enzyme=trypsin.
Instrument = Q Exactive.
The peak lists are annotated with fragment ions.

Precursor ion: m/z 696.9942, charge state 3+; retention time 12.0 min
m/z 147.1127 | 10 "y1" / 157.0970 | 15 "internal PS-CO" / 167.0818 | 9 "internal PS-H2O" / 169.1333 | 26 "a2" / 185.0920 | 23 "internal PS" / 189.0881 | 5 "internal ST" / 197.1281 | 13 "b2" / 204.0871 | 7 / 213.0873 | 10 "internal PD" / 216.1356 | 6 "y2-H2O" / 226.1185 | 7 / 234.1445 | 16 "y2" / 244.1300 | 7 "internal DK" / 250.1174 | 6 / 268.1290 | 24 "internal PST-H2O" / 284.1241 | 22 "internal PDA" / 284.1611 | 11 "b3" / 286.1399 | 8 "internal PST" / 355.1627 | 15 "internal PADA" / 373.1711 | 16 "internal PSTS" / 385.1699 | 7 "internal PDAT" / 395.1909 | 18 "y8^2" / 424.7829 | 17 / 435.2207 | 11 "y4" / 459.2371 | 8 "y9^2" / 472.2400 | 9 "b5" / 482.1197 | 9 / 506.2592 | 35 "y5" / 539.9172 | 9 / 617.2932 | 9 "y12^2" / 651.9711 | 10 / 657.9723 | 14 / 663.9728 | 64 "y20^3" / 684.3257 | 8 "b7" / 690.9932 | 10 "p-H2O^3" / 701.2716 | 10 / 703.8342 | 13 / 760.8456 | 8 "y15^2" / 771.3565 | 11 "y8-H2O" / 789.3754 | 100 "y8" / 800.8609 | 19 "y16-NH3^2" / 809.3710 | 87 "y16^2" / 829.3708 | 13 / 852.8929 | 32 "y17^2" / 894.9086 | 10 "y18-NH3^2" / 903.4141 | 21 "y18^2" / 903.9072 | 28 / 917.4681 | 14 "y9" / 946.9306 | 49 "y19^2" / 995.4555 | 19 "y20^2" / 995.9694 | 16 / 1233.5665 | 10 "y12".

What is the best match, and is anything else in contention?
VPSTSPDATSNDKPADASNSK
Chance of being right: 0.99